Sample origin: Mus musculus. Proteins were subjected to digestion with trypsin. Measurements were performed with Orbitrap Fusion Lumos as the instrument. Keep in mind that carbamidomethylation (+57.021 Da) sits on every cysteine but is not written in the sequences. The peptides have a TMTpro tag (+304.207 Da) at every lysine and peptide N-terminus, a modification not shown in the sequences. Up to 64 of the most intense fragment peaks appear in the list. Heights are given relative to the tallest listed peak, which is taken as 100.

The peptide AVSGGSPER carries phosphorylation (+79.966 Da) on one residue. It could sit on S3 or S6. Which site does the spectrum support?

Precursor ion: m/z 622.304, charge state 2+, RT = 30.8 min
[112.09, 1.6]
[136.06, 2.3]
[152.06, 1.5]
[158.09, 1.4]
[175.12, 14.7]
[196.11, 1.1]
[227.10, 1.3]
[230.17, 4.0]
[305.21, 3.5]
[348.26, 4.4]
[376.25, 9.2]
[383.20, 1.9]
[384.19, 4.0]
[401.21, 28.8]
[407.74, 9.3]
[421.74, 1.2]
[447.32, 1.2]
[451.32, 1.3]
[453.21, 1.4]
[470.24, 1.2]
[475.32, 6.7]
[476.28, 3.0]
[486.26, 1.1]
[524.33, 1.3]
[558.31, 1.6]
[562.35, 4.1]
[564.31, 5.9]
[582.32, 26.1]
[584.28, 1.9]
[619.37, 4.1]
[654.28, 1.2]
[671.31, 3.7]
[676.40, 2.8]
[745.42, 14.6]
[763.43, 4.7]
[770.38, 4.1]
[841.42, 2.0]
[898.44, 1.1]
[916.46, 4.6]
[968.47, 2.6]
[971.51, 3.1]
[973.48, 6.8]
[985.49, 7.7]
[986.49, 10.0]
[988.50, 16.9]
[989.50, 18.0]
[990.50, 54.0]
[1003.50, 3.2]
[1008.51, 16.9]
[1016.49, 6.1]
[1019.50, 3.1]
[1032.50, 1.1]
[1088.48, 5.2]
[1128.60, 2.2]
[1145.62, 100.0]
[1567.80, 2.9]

With the modification on S6 there is a fit to b3 at 562.35, b4 at 619.37 and b5 at 676.40; with it on S3 there is not. The residue carrying it is S6: AVSGGS(ph)PER.

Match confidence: almost certain
Peaks accounted for: y3 (401.21), y1 (175.12), b6-H3PO4 (745.42), b1 (376.25), b2 (475.32), a1 (348.26), b4 (619.37), y8-H3PO4 (770.38), b3 (562.35), y3-NH3 (384.19), y7-H3PO4 (671.31), cleaved tag (305.21), b8-H3PO4 (971.51), b5 (676.40), y3-H2O (383.20), y6-H3PO4 (584.28), R-NH3 immonium (112.09), y1-NH3 (158.09), a2 (447.32), y4-H3PO4 (470.24)